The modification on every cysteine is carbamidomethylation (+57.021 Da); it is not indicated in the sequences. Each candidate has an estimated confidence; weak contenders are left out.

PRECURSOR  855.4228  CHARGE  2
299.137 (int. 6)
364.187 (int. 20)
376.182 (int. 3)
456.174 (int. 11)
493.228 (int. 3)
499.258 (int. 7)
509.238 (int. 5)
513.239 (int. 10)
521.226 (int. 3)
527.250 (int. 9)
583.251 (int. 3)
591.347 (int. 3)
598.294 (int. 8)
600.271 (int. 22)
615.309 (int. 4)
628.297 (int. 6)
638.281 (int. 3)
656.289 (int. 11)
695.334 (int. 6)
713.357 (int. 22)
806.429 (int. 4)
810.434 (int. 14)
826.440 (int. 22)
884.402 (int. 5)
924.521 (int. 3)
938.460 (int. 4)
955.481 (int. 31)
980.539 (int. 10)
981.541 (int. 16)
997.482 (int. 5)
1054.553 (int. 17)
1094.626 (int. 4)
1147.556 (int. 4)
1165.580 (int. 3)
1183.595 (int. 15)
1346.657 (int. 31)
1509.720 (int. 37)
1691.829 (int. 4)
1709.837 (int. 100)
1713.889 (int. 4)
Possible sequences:
* SLYYEVEILSHDNK: 99%
Modified residues: none
Chemical formula: C77H116N18O26
Monoisotopic mass: 1708.8308 Da
Mass error: +0.1 ppm
Explained intensity: 81%
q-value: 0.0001
From protein: Delta(14)-sterol reductase LBR (Lbr, Q3U9G9)
Organism: Mus musculus
Specificity: one end was not made by the enzyme
What each peak is: 364.187: b3, 376.182: y3, 456.174: internal YYE, 499.258: a4, 509.238: b4-H2O, 513.239: y4, 521.226: internal YEVE, 527.250: b4, 583.251: y5-NH3, 600.271: y5, 628.297: a5, 638.281: b5-H2O, 656.289: b5, 713.357: y6, 826.440: y7, 884.402: b7, 938.460: y8-NH3, 955.481: y8, 997.482: b8, 1054.553: y9, 1165.580: y10-H2O, 1183.595: y10, 1346.657: y11, 1509.720: y12, 1709.837: precursor

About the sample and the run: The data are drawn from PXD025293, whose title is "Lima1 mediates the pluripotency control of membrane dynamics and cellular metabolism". Sample species: Mus musculus. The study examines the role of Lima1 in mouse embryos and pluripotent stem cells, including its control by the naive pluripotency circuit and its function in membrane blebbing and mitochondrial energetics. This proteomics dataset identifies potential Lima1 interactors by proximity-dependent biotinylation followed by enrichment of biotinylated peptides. Recorded for this sample: treatment: proximity-dependent biotinylation of Lima1 interactors; extract: anti-biotin antibody enrichment of biotinylated peptides. Enzyme used for proteolysis: trypsin. Spectra from timsTOF Pro. Fragments with a clear isotope pattern were recalculated as singly charged ions.